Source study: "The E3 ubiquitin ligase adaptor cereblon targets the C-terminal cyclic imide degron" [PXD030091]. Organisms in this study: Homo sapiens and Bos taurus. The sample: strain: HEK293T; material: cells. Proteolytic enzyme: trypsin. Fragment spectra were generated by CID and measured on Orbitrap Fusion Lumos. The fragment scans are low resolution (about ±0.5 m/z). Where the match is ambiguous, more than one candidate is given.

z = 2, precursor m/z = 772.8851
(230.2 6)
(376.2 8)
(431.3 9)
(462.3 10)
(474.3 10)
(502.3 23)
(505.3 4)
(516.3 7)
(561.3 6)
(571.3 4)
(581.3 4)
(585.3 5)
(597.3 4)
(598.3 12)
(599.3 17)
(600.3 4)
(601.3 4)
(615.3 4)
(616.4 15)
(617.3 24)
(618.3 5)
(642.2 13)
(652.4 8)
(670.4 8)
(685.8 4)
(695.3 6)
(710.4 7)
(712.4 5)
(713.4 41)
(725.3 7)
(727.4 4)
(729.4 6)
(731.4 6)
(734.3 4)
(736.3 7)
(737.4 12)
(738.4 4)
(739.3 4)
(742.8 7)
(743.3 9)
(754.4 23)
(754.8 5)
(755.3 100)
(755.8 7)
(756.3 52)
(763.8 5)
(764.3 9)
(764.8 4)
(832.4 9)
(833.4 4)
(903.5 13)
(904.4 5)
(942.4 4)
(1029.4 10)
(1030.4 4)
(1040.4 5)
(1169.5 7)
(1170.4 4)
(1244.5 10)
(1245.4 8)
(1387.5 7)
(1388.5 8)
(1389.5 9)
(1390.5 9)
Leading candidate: [TMT6plex]-ASQSTQAHENSR [98%]
Monoisotopic mass: 1543.7542 Da
Precursor error: +0.9 ppm
Share of listed intensity explained: 26%
Species: Homo sapiens
Neutral mass: 1543.756 Da
Interpreted peaks: [(376.2, "y3"), (505.3, "y4"), (516.3, "b3"), (585.3, "b4-H2O"), (642.2, "y5"), (695.3, "y6-H2O"), (713.4, "y6"), (763.8, "p-H2O(2+)"), (832.4, "b6"), (833.4, "b6 isotope"), (903.5, "b7"), (904.4, "b7 isotope"), (942.4, "y8"), (1029.4, "y9"), (1030.4, "y9 isotope"), (1040.4, "b8"), (1169.5, "b9"), (1170.4, "b9 isotope"), (1244.5, "y11"), (1245.4, "y11 isotope")]